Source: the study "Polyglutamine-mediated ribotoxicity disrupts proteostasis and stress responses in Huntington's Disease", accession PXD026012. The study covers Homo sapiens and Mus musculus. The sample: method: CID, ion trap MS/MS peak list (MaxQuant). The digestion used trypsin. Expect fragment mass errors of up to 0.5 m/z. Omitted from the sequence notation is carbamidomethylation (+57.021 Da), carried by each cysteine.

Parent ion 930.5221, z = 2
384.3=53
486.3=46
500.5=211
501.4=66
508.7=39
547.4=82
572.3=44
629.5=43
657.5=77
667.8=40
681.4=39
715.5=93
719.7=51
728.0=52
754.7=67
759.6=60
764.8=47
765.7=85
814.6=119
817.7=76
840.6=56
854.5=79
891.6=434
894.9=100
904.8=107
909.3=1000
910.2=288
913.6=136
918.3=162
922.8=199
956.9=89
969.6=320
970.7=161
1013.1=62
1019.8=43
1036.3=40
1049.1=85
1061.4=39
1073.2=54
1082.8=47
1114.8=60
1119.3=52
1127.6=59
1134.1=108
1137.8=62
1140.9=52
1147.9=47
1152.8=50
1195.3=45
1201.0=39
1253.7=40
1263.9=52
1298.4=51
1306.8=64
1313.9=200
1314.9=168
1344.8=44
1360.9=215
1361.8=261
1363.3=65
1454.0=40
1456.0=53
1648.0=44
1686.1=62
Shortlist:
1. (+43.01)-TVFRPPLDIYDVLIR	fair
Precursor neutral mass: 1859.030 Da
Annotated peaks:
384.3=53 y3-NH3
486.3=46 ?
500.5=211 y4
501.4=66 y4 M+1
508.7=39 ?
547.4=82 b4
572.3=44 ?
629.5=43 ?
657.5=77 y11^2
667.8=40 ?
681.4=39 ?
715.5=93 ?
719.7=51 ?
728.0=52 ?
754.7=67 ?
759.6=60 ?
764.8=47 ?
765.7=85 ?
814.6=119 ?
817.7=76 ?
840.6=56 ?
854.5=79 b7
891.6=434 y7
894.9=100 ?
904.8=107 ?
909.3=1000 ?
910.2=288 ?
913.6=136 ?
918.3=162 ?
922.8=199 ?
956.9=89 ?
969.6=320 b8
970.7=161 b8 M+1
1013.1=62 ?
1019.8=43 ?
1036.3=40 ?
1049.1=85 ?
1061.4=39 ?
1073.2=54 ?
1082.8=47 ?
1114.8=60 ?
1119.3=52 ?
1127.6=59 ?
1134.1=108 ?
1137.8=62 ?
1140.9=52 ?
1147.9=47 ?
1152.8=50 ?
1195.3=45 ?
1201.0=39 ?
1253.7=40 ?
1263.9=52 ?
1298.4=51 ?
1306.8=64 ?
1313.9=200 y11
1314.9=168 y11 M+1
1344.8=44 ?
1360.9=215 b11
1361.8=261 ?
1363.3=65 ?
1454.0=40 ?
1456.0=53 ?
1648.0=44 ?
1686.1=62 b14